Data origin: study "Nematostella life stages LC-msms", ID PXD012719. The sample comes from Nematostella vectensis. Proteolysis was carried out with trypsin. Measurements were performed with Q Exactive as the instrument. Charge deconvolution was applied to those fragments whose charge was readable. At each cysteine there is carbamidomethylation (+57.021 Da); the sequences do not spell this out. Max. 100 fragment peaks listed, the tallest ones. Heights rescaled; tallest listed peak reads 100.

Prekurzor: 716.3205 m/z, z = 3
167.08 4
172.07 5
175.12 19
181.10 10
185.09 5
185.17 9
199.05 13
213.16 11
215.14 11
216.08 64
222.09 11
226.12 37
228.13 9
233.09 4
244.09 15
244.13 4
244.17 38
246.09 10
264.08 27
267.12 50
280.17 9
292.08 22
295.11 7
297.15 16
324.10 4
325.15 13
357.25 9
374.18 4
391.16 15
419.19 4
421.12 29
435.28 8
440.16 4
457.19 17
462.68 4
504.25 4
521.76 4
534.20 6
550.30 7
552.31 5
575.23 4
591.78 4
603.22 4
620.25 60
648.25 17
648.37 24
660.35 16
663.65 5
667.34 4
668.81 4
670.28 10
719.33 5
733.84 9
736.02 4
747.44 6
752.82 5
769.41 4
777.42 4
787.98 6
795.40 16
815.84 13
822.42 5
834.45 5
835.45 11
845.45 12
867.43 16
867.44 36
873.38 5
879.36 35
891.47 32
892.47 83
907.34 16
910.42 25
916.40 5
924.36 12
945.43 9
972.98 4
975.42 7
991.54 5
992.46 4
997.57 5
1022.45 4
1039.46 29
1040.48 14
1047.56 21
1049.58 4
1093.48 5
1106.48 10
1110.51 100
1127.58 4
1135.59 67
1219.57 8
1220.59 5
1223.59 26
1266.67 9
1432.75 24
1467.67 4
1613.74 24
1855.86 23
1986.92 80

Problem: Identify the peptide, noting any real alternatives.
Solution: CMELFNEIAEDQDNYKK [0.99]

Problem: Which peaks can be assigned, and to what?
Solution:
552.31 → y4
667.34 → y5
795.40 → y6
910.42 → y7
1039.46 → y8
1110.51 → y9
1223.59 → y10
733.84 → y12²⁺
1613.74 → y13
1855.86 → y15
1986.92 → y16
292.08 → b2
421.12 → b3
534.20 → b4
924.36 → b7
1022.45 → y8-NH3
1093.48 → y9-NH3
907.34 → b7-NH3
264.08 → a2
374.18 → int(MEL)
391.16 → int(FNE)

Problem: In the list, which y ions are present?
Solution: y4, y5, y6, y7, y8, y9, y10, y12, y13, y15 and y16.

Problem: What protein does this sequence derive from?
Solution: Histidine kinase/HSP90-like ATPase domain-containing protein (NEMVEDRAFT_v1g178640, A7RJ66), residues 414 to 430 (other genes whose proteins hold it: 1).

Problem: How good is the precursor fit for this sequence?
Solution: Compared with the calculated m/z (716.3188), the error amounts to +2.3 ppm.